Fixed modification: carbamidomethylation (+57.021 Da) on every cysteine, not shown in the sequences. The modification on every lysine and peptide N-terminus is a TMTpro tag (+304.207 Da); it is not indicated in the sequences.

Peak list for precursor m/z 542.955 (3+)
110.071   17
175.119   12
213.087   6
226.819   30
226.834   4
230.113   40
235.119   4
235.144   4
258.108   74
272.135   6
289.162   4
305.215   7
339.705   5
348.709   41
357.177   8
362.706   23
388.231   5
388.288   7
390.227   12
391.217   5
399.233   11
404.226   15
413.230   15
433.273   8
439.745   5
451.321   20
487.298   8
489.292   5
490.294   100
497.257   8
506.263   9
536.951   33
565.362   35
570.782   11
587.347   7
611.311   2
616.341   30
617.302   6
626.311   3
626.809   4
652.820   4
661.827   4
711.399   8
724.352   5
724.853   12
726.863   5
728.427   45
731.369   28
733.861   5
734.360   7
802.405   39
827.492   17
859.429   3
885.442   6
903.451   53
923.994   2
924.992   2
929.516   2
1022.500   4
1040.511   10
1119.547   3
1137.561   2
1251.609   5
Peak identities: y1+ +R at 175.119; y2+ +N at 289.162; y3+ +V at 388.231; y4+ +V at 487.298; y5+ +E at 616.341; y6+ +D at 731.369; y7+ +A at 802.405; y8+ +T at 903.451; y9+ +H at 1040.511; y10+ +P at 1137.561; y12+ +GG at 1251.609; y12++ at 626.311; b2+ +AG at 433.273; b3+ +G at 490.294; b4+ +P at 587.347; b5++ +H at 362.706; b6++ +T at 413.230; b8++ +AD at 506.263; b9++ +E at 570.782; y2-NH3+ at 272.135; y8-H2O+ at 885.442; y9-H2O+ at 1022.500; y10-H2O+ at 1119.547; y12-H2O++ at 617.302; b6-H2O++ at 404.226; b7-H2O++ at 439.745; b8-H2O++ at 497.257; b10-H2O++ at 611.311; prec-H2O+++ at 536.951; internal-PH at 235.119; imm H at 110.071; cleaved tag at 305.215; y12++ iso1 at 626.809
Best match: AGGPHTADEVVNR
Certainty: high, 99%
Chemical formula: C62[13C]7H112N20[15N]2O23 | Calculated monoisotopic mass: 1625.8446 Da | Intensity explained: 53% | Bonds covered: 12 of 12 | Observed mass: 1625.843 Da | Cleavage: one end was not made by the enzyme

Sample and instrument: The digest was prepared with trypsin. MS instrument: Orbitrap Fusion Lumos.